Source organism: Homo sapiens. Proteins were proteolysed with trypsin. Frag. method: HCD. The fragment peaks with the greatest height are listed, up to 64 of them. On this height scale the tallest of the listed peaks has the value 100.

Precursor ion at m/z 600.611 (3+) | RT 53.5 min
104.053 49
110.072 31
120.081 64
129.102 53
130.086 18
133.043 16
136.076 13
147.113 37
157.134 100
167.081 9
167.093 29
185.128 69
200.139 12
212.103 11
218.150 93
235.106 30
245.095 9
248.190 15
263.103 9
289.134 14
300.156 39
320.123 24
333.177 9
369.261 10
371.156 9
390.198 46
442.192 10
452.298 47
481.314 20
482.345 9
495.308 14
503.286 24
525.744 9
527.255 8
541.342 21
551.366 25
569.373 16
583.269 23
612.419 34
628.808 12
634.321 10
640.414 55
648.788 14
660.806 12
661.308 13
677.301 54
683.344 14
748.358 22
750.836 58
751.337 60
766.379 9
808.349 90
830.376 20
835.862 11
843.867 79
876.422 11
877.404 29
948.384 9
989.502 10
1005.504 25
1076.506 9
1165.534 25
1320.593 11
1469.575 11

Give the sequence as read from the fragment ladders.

Precursor m/z = 600.611, charge = 3+, neutral mass = 1798.811 Da.

y series, read from the C-terminus, starting from water plus a proton (19.018):
y1 147.113: +128.095 = K
y2 218.150: +71.037 = A
y3 333.177: +115.027 = D
y4 390.198: +57.021 = G
y5 503.286: +113.088 = L/I
y6 634.321: +131.035 = M
y7 748.358: +114.037 = N
y8 877.404: +129.046 = E
y9 1005.504: +128.100 = K
y10 1165.534: +160.030 = C(+57.02)
Whole peptide (MH+) minus the last y ion: 634.28 = an unread stretch

Stepping through the b ions from the N-terminus, beginning from a proton (1.007):
b2 185.128: +184.121 = maybe A + L/I; order not shown
b3 300.156: +115.028 = D

Between the cleavages of b 300.156 and y 1165.534, by the precursor mass: 335.14 = an unread stretch

These steps get as far as <gap 184.121>D<gap 335.14>C(cam)KENMLGDAK, leaving the gaps open. Leu and Ile weigh the same, so both are written L.

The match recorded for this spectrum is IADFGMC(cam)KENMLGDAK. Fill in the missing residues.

IA accounts for the 184.121 gap (calc. 184.121).
FGM accounts for the 335.14 gap (calc. 335.130).
Total: 1798.805 Da calculated, 1798.811 Da from the precursor.

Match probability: 0.99
What each peak is: 104.053 [Imm-M], 120.081 [Imm-F], 129.102 [y(1)-H2O+], 130.086 [y(1)-NH3+], 133.043 [Imm-C(cam)], 147.113 [y(1)+], 157.134 [a(2)+], 167.093 [y(3)++], 185.128 [b(2)+], 200.139 [y(2)-H2O+], 218.150 [y(2)+], 235.106 [DF-CO internal], 263.103 [DF internal], 289.134 [C(cam)K internal], 300.156 [b(3)+], 320.123 [DFG internal], 333.177 [y(3)+], 390.198 [y(4)+], 503.286 [y(5)+], 583.269 [y(10)++], 634.321 [y(6)+], 648.788 [y(11)++], 677.301 [y(12)++], 748.358 [y(7)+], 750.836 [y(13)++], 751.337 [y(13)++ 13C], 808.349 [y(14)++], 843.867 [y(15)++], 877.404 [y(8)+], 1005.504 [y(9)+], 1165.534 [y(10)+]